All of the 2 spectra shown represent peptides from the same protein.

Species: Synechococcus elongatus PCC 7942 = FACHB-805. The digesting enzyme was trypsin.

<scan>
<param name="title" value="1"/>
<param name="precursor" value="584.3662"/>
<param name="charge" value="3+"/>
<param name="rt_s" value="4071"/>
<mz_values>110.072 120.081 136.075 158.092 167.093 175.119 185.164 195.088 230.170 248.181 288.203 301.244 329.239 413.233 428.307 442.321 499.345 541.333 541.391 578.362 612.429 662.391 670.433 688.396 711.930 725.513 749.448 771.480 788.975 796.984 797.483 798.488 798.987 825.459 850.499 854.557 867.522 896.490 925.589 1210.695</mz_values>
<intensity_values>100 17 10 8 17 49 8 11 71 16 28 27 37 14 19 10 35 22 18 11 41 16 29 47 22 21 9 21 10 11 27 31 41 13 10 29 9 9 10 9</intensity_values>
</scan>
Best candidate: (+229.16)-VVLETLTSFK(+229.16)R
How sure: 99%
Fragment assignments: y1 175.119; y5 867.522; y7²⁺ 541.333; y8 1210.695; y9²⁺ 662.391; y10²⁺ 711.930; b1 329.239; b2 428.307; b3 541.391; b4 670.433; b5 771.480; y1-NH3 158.092; y4-NH3 749.448; y5-NH3 850.499; a1 301.244; precursor-H2O³⁺ 578.362; imm. F 120.081; tag ion 230.170
Another precursor seems to contribute: (+229.16)-VIGLLEAHGITEIR/3 at m/z 584.02, with y2 288.203; b2 442.321; b3 499.345; b4 612.429; y6 688.396; b5 725.513; y7 825.459; b6 854.557; y8 896.490; b7 925.589

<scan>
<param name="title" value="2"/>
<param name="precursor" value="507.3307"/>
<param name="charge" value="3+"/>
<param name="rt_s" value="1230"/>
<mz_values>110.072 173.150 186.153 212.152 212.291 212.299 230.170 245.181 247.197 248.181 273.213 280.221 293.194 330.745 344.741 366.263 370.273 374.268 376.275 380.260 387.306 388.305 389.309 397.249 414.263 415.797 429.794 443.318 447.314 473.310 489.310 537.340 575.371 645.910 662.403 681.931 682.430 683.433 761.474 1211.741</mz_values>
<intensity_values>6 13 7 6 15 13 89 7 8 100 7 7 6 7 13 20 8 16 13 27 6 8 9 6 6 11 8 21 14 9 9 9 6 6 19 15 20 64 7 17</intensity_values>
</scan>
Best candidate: (+229.16)-K(+229.16)TAVSQAK(+229.16)
How sure: 99%
Fragment assignments: y1 376.275; y2 447.314; y3 575.371; y4 662.403; y5 761.474; b2²⁺ 344.741; b3²⁺ 380.260; b4²⁺ 429.794; b5²⁺ 473.310; b6²⁺ 537.340; tag ion 230.170

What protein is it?
Delta-aminolevulinic acid dehydratase (hemB, P43087).

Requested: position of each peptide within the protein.
KTAVSQAK (152-159), VVLETLTSFKR (297-307).

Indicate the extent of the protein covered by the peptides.
Sequence coverage: 19/326 residues, 6%.